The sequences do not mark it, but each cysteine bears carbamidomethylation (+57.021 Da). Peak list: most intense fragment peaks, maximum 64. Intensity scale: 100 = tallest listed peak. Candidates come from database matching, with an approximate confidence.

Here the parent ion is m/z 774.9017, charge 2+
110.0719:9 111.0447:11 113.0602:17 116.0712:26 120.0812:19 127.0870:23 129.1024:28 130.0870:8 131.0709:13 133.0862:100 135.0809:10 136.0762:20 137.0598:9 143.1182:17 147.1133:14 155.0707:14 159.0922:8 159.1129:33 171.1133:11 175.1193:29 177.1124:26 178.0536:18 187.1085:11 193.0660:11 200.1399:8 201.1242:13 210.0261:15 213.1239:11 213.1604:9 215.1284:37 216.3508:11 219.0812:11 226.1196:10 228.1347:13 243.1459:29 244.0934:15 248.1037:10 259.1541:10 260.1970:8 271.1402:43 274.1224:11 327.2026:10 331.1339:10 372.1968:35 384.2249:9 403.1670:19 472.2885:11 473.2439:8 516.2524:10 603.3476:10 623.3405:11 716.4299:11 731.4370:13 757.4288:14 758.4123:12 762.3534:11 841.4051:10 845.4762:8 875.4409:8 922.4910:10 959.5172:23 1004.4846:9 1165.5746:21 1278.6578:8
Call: [Carbamyl]-GGIINEADLYEALK - speculative
Assignments: y1 = 147.1133, y2 = 260.1970, y5 = 623.3405, y8 = 922.4910, y10 = 1165.5746, y11 = 1278.6578, b3 = 271.1402, b4 = 384.2249, y1-H2O = 129.1024, y1-NH3 = 130.0870, a3 = 243.1459, imm. Y = 136.0762

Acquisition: The sample was prepared from Candidatus Nitrospira inopinata. Digestion: trypsin. Tandem mass spectra were obtained on Q Exactive HF by means of HCD fragmentation.